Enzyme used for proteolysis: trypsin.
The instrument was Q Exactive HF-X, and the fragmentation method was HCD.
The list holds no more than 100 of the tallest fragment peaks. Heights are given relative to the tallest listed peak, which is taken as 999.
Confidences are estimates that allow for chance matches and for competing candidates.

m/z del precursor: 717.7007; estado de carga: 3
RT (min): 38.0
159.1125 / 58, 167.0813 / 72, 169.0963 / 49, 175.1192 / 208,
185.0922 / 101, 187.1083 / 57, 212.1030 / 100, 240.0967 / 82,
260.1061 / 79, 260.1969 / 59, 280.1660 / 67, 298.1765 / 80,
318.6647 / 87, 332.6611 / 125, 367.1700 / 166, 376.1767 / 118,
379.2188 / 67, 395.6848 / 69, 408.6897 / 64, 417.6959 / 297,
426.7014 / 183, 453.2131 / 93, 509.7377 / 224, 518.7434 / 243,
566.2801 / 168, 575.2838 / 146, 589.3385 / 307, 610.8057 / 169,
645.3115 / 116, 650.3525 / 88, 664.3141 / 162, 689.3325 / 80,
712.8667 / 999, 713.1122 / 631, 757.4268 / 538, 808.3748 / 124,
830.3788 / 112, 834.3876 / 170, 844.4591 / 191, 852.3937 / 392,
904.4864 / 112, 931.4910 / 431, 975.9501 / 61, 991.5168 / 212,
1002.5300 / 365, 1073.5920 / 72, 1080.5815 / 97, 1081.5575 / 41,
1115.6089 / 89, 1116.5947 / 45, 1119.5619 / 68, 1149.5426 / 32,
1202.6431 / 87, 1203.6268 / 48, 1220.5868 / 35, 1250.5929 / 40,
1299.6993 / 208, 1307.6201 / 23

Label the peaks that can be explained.
167.08 internal PS-H2O, 169.10 internal PA, 185.09 internal PS, 212.10 b4-NH3^2, 260.20 y2, 280.17 internal PSL-H2O, 298.18 internal PSL, 332.66 b6^2, 367.17 b7-H2O^2, 376.18 b7^2, 379.22 y7^2, 417.70 b8-H2O^2, 426.70 b8^2, 509.74 b10-H2O^2, 518.74 b10^2, 566.28 b11-H2O^2, 575.28 b11^2, 589.34 y5, 610.81 b12^2, 645.31 b13-H2O^2, 650.35 y13^2, 664.31 b6, 757.43 y7, 834.39 b8-H2O, 844.46 y8, 852.39 b8, 931.49 y9, 1002.53 y10, 1115.61 y11, 1202.64 y12, 1220.59 b12, 1299.70 y13, 1307.62 b13

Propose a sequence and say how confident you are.
1. ERGPSHSTPSLASSPAPTMIK (0.99)

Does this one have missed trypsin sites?
1, namely after R2.

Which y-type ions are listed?
y2, y5, y7, y8, y9, y10, y11, y12 and y13.

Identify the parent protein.
Isoform 2 of Sal-like protein 3 (Sall3, Q62255-2), residues 990 to 1010.

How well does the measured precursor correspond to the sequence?
The calculated value is m/z 717.7003, and the resulting error is +0.6 ppm.